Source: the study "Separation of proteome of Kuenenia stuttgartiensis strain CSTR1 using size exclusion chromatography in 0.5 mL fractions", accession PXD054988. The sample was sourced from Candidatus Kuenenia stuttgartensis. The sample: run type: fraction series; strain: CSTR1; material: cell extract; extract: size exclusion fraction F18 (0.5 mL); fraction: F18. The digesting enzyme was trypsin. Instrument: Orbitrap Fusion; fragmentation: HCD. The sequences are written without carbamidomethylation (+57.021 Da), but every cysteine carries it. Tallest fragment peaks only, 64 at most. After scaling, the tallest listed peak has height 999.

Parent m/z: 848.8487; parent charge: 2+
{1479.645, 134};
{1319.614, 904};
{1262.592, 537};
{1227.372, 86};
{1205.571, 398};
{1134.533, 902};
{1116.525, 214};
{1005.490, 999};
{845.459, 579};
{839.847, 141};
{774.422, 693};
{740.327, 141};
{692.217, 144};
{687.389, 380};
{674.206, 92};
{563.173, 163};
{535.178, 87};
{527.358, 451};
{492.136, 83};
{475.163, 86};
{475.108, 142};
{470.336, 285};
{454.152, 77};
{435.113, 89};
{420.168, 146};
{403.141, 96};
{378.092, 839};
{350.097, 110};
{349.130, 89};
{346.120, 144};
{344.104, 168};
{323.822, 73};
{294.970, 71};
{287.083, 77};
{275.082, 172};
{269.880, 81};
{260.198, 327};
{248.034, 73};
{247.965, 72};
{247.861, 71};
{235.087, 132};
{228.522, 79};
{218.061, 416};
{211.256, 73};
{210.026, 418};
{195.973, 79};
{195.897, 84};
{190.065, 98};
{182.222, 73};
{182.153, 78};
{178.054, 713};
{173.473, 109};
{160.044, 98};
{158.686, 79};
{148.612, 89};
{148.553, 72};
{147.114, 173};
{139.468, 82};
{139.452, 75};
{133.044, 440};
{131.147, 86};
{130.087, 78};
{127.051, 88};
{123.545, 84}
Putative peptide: CGCGGAECASCGPILK
Probability correct: 99%
Modified residues: only the fixed ones; Theoretical neutral mass: 1695.6837 Da; Matched intensity: 72%; Bond coverage: 13 of 15; Specificity: one end was not made by the enzyme; Residues the ladder does not order: C1-G2, P13-I14
Fragment matches: y1-NH3+ = 130.087; a1+ = 133.044; y1+ = 147.114; a2+ = 190.065; b2+ = 218.061; y2+ = 260.198; GCG internal = 275.082; CGGA internal = 346.120; a3+ = 350.097; b3+ = 378.092; b4+ = 435.113; y4+ = 470.336; b5+ = 492.136; y5+ = 527.358; a6+ = 535.178; b6+ = 563.173; b7-H2O+ = 674.206; y6+ = 687.389; b7+ = 692.217; y14++ = 740.327; y7+ = 774.422; precursor-H2O++ = 839.847; y8+ = 845.459; y9+ = 1005.490; y10-H2O+ = 1116.525; y10+ = 1134.533; y11+ = 1205.571; b12+ = 1227.372; y12+ = 1262.592; y13+ = 1319.614; y14+ = 1479.645